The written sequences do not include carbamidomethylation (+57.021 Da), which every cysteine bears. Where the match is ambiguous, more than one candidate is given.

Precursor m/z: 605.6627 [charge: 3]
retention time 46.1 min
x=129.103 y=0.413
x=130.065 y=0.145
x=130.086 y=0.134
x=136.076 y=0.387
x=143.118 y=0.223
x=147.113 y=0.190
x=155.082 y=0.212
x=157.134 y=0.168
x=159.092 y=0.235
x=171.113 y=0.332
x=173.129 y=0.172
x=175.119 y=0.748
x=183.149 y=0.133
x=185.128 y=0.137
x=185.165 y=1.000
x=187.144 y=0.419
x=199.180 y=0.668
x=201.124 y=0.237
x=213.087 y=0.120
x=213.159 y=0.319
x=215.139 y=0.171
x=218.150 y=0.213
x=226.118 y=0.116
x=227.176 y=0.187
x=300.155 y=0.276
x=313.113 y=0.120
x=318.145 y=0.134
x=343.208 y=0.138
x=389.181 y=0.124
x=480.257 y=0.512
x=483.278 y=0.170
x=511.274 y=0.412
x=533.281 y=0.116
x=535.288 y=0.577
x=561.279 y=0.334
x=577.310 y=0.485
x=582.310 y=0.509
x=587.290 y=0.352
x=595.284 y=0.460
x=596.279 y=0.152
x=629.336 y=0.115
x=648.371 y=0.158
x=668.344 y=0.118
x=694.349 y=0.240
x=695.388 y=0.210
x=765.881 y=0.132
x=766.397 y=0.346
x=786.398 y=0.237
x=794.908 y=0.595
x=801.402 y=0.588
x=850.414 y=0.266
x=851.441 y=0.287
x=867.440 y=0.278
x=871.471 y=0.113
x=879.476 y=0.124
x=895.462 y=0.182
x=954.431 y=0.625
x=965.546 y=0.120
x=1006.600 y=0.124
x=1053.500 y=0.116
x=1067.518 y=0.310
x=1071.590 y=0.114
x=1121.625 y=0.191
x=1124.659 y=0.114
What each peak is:
ion	m/z
y1	175.12
y4	480.26
y5	595.28
y6	694.35
y14 2+	794.91
b2	227.18
b9	1006.60
b10	1121.63
y14-NH3 2+	786.40
a2	199.18
First choice: LILRPIENGDVDGFTR
How sure: 90%
Calculated monoisotopic mass: 1813.9686 Da; Explained intensity: 22%; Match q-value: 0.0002; Protein: Acetyl transferase (FRAAL4225, Q0RI05); Protein positions: 11-26; Taxon: Frankia alni

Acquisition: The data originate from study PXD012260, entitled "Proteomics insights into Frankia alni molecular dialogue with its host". Sample species: Frankia alni ACN14a. The sample: strain: ACN14a. The digest was prepared with trypsin. The mass spectrometer used for acquisition was Q Exactive.